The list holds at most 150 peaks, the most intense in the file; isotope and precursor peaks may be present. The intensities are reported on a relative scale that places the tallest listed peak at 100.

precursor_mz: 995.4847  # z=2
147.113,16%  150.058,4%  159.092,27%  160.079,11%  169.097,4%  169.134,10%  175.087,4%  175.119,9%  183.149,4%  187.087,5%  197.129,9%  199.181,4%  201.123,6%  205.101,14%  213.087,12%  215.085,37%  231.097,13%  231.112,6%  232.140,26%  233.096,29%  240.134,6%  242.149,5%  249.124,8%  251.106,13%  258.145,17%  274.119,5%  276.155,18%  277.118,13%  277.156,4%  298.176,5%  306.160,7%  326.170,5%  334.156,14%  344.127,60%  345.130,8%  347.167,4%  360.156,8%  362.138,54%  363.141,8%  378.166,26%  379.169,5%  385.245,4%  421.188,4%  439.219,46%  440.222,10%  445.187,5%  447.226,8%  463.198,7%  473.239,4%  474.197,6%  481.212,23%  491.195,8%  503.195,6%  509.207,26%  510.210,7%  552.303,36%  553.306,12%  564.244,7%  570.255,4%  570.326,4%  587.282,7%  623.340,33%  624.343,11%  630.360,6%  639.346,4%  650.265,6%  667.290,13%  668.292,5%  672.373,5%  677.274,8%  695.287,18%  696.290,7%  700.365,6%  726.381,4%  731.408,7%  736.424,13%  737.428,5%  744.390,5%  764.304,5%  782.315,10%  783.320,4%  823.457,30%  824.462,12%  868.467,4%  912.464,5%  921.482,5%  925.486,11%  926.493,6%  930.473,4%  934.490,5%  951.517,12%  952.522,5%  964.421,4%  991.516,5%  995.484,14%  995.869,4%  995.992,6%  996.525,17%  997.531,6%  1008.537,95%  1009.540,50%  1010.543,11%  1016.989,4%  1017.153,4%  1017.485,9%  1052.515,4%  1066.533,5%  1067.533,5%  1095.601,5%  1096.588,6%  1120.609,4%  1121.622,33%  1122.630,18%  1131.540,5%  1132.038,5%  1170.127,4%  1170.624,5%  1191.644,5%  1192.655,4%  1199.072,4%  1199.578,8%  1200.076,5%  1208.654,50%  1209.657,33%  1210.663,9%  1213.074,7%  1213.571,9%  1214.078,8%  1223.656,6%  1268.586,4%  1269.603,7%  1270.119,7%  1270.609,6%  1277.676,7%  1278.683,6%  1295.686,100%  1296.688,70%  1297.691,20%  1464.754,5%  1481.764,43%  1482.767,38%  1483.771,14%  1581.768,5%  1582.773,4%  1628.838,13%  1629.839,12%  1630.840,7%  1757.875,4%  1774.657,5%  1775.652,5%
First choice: MTEFWSSLGQSLALYEK (99%)
Explained intensity: 77% | Cleavages seen: 15 of 16 | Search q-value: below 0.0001 | From protein: oligopeptidase A (dcp, Q0KBW6) | Neutral mass: 1988.955 Da
Peak labels: {"147.113": "y1", "276.155": "y2", "439.219": "y3", "552.303": "y4", "623.340": "y5", "736.424": "y6", "823.457": "y7", "951.517": "y8", "1008.537": "y9", "1121.622": "y10", "1208.654": "y11", "1295.686": "y12", "1481.764": "y13", "1628.838": "y14", "1757.875": "y15", "233.096": "b2", "362.138": "b3", "509.207": "b4", "695.287": "b5", "782.315": "b6", "258.145": "y2-H2O", "934.490": "y8-NH3", "991.516": "y9-NH3", "1277.676": "y12-H2O", "639.346": "y12-H2O^2", "215.085": "b2-H2O", "344.127": "b3-H2O", "491.195": "b4-H2O", "677.274": "b5-H2O", "764.304": "b6-H2O", "964.421": "b8-H2O", "205.101": "a2", "481.212": "a4", "667.290": "a5", "995.484": "precursor^2", "201.123": "int. SL", "213.087": "int. TE-H2O", "231.097": "int. TE", "249.124": "int. EF-CO", "274.119": "int. WS", "277.118": "int. EF", "277.156": "int. LY", "306.160": "int. FW-CO", "334.156": "int. FW", "360.156": "int. TEF-H2O", "378.166": "int. TEF", "385.245": "int. SLAL", "421.188": "int. FWS", "445.187": "int. EFW-H2O", "463.198": "int. EFW", "564.244": "int. TEFW", "159.092": "immonium W", "345.130": "b3-H2O 13C", "363.141": "b3 13C", "379.169": "int. TEF 13C", "440.222": "y3 13C", "510.210": "b4 13C", "553.306": "y4 13C", "624.343": "y5 13C", "668.292": "a5 13C", "696.290": "b5 13C", "737.428": "y6 13C", "783.320": "b6 13C", "824.462": "y7 13C", "952.522": "y8 13C", "995.992": "precursor^2 13C", "1009.540": "y9 13C", "1010.543": "y9 13C2", "1122.630": "y10 13C", "1209.657": "y11 13C", "1210.663": "y11 13C2", "1278.683": "y12-H2O 13C", "1296.688": "y12 13C", "1297.691": "y12 13C2", "1482.767": "y13 13C", "1483.771": "y13 13C2", "1629.839": "y14 13C", "1630.840": "y14 13C2"}

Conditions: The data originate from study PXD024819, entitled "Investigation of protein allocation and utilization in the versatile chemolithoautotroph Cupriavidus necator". Biological source: Cupriavidus necator H16. Sample details: strain: H16 (DSM 428); genome: GCA_000009285.2; material: whole cells; setting: chemostat steady state; medium: minimal medium, ammonium limitation (fructose carbon source); dilution rate: 0.20 per hour. Protease for the digest: trypsin. Note that the data were acquired on Q Exactive HF with HCD fragmentation.